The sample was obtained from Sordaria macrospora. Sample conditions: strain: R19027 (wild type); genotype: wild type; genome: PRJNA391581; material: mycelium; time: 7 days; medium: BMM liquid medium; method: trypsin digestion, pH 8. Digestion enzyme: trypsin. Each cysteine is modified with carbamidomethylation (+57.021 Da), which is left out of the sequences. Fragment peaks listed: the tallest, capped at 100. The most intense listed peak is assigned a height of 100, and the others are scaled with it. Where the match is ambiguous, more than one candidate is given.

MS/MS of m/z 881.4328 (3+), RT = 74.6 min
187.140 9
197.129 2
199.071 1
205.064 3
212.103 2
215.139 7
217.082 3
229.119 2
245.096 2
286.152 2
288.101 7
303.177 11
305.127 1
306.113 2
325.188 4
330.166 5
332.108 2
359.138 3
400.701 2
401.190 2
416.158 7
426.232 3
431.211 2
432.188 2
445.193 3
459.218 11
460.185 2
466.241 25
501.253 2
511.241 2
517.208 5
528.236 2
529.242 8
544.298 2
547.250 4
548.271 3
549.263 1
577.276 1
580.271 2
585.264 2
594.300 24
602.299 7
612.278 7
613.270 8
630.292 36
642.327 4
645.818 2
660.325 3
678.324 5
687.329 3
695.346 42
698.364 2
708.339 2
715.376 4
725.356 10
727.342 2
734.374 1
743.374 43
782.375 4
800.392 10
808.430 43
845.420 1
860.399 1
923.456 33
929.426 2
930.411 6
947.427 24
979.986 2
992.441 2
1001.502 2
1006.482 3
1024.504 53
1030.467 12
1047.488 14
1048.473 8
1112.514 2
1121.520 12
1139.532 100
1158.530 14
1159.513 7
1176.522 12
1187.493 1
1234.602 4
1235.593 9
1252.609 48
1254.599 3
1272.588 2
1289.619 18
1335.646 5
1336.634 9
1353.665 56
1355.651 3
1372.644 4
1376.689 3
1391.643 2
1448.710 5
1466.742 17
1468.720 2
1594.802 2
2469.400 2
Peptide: TPM[Oxidation]NGIIGM[Oxidation]TQLTLDTDLTQYQR
Estimated confidence: firm, 99%
Modifications: oxidation on M3 and oxidation on M9
Elemental formula: C111H184N30O40S2
Calculated mass: 2641.2728 Da
Precursor mass error: +1.4 ppm
Explained intensity: 88%
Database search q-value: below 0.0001
Fragment annotation:
303.18: y2
466.24: y3
594.30: y4
695.35: y5
808.43: y6
923.46: y7
1024.50: y8
1139.53: y9
1252.61: y10
1353.67: y11
1466.74: y12
1594.80: y13
460.19: b4
517.21: b5
630.29: b6
743.37: b7
800.39: b8
947.43: b9
1048.47: b10
1176.52: b11
1289.62: b12
286.15: y2-NH3
577.28: y4-NH3
678.32: y5-NH3
1006.48: y8-H2O
1121.52: y9-H2O
1234.60: y10-H2O
1235.59: y10-NH3
1335.65: y11-H2O
1336.63: y11-NH3
612.28: b6-H2O
613.27: b6-NH3
725.36: b7-H2O
782.38: b8-H2O
929.43: b9-H2O
930.41: b9-NH3
1030.47: b10-H2O
1158.53: b11-H2O
1159.51: b11-NH3
1272.59: b12-NH3
1372.64: b13-H2O
432.19: a4
602.30: a6
715.38: a7
197.13: internal-LT-H2O
199.07: internal-DT-H2O
205.06: internal-GM[Oxidation]
215.14: internal-LT
217.08: internal-DT
229.12: internal-LD
245.10: internal-PM[Oxidation]
288.10: internal-GM[Oxidation]T-H2O
306.11: internal-GM[Oxidation]T
330.17: internal-TLD
332.11: internal-DTD
359.14: internal-PM[Oxidation]N
416.16: internal-PM[Oxidation]NG
431.21: internal-TLDT
445.19: internal-LDTD
529.24: internal-PM[Oxidation]NGI
642.33: internal-PM[Oxidation]NGII